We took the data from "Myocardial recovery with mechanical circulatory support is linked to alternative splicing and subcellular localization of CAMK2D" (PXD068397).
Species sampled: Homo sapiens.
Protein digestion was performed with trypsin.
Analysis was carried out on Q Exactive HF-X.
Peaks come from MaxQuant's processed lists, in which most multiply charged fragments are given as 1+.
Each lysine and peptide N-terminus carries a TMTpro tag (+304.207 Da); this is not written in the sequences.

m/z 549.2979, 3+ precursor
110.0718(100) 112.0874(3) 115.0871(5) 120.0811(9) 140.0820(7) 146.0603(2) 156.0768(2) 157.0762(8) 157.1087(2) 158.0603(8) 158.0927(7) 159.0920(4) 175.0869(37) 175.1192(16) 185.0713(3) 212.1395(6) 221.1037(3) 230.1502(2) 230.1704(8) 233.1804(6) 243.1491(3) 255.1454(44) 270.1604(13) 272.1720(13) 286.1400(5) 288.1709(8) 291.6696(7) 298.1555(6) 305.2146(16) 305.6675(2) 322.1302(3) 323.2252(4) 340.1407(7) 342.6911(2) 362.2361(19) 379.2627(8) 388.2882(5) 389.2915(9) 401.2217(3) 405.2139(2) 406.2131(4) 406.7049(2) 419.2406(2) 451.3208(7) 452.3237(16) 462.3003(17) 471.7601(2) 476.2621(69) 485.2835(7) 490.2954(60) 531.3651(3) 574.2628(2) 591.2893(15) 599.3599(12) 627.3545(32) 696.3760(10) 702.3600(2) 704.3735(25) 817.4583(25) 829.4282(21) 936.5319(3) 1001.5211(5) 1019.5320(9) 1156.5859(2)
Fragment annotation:
imm(H)	110.0718
imm(R-17)	112.0874
imm(F)	120.0811
y1-18	157.1087
y1-17	158.0927
imm(W)	159.0920
y1	175.1192
y2-17	255.1454
y2	272.1720
internal LDG	286.1400
intact tag	305.2146
b3-17^2	305.6675
internal HW[Oxidation]	340.1407
b1	362.2361
b4-18^2	406.2131
b4-17^2	406.7049
y3	419.2406
a2	462.3003
b5^2	471.7601
y4	476.2621
b2	490.2954
y5-17	574.2628
y5	591.2893
a3	599.3599
b3	627.3545
y6	704.3735
y7	817.4583
b4	829.4282
y8-18	1001.5211
y8	1019.5320
y9	1156.5859
Call: GQHW[Oxidation]LLDGFPR, 0.90
PTMs: oxidation on W4; Precursor error: +1.3 ppm; Matched intensity: 72%; Bond coverage: 10 of 10; From protein: Adenylate kinase 4, mitochondrial (AK4, P27144); Position in protein: 82-92